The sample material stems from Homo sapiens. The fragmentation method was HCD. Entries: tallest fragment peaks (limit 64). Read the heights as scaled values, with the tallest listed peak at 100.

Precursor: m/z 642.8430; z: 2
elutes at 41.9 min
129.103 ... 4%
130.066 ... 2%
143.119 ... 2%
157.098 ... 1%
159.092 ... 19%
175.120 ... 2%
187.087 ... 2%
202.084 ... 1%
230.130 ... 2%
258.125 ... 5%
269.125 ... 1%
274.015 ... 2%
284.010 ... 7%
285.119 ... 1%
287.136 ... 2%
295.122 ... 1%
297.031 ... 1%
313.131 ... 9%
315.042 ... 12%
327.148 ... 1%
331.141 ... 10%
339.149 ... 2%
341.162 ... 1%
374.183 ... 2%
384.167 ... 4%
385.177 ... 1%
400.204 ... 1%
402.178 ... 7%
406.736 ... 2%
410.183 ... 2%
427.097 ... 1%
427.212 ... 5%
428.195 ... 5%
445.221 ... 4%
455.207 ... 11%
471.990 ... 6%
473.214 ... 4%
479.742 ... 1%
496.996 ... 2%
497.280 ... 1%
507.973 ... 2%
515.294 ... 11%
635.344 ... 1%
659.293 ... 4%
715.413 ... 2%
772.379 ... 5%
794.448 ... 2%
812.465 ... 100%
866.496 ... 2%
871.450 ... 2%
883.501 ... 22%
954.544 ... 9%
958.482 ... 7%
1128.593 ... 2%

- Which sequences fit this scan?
  GSWAAPSLPSGVR, probability 0.99

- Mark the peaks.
  internal GV-28 129.103, internal GV 157.098, imm. W 159.092, y1 175.120, internal WA-28 230.130, internal WA 258.125, b3-18 313.131, b3 331.141, a4 374.183, b4-18 384.167, b4 402.178, y8^2 406.736, a5 445.221, b5-18 455.207, b5 473.214, y5-18 497.280, y5 515.294, y7 715.413, y8-18 794.448, y8 812.465, y9 883.501, y10 954.544

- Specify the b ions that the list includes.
  b3, b4 and b5.

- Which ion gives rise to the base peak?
  The ion y8 accounts for m/z 812.465: the last 8 residues (PSLPSGVR), charge 1+.

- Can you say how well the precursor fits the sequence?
  Calculated m/z 642.8384 implies an error of +7.2 ppm.